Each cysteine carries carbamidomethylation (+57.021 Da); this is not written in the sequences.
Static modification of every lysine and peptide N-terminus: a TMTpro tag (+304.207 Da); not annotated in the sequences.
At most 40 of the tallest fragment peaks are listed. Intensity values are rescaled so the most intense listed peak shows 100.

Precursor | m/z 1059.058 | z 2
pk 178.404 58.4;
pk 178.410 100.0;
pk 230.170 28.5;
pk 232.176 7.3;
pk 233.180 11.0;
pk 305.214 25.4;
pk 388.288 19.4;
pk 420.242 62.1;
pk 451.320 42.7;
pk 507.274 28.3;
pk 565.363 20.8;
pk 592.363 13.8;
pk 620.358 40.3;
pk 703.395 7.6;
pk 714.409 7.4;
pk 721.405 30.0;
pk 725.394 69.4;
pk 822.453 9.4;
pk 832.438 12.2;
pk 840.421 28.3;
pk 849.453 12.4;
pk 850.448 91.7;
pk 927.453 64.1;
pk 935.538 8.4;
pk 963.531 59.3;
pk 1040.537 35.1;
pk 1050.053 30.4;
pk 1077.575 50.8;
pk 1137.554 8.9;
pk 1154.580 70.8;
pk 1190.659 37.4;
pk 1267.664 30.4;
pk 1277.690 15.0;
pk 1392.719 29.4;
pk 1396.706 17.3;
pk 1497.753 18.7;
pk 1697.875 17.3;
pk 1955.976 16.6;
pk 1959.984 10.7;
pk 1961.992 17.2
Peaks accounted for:
451.320  y1 +K
565.363  y2 +N
725.394  y3 +C
840.421  y4 +D
927.453  y5 +S
1040.537  y6 +L
1154.580  y7 +N
1267.664  y8 +I
1396.706  y9 +E
1497.753  y10 +T
1697.875  y12 +SL
420.242  b1 +D
507.274  b2 +S
620.358  b3 +L
721.405  b4 +T
850.448  b5 +E
963.531  b6 +I
1077.575  b7 +N
1190.659  b8 +L
1277.690  b9 +S
1392.719  b10 +D
1137.554  y7-17
703.395  b4-18
832.438  b5-18
592.363  a3
822.453  a5
935.538  a6
1050.053  parent-18(2+)
305.214  tag ion
Peptide candidates: {"DSLTEINLSDCNK": 0.99}
Modifications: only the fixed ones | Elemental formula: C76[13C]14H151N19[15N]4O32S | Matched intensity: 77% | Bond coverage: 12 of 12 | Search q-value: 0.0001 | Source protein: Lysine-specific demethylase 2B (KDM2B, Q8NHM5) | Protein's organism: Homo sapiens | Observed mass: 2116.101 Da | Order not shown by the fragments: none

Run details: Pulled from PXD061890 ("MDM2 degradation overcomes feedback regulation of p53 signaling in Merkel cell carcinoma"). Sample source (organism): Homo sapiens. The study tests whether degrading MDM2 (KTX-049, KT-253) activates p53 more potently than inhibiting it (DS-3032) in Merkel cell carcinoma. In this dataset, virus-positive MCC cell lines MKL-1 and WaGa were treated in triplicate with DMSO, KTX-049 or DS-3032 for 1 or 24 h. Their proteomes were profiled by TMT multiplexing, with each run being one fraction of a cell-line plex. The digest was prepared with trypsin. Tandem mass spectra were obtained on Orbitrap Fusion Lumos by means of HCD fragmentation.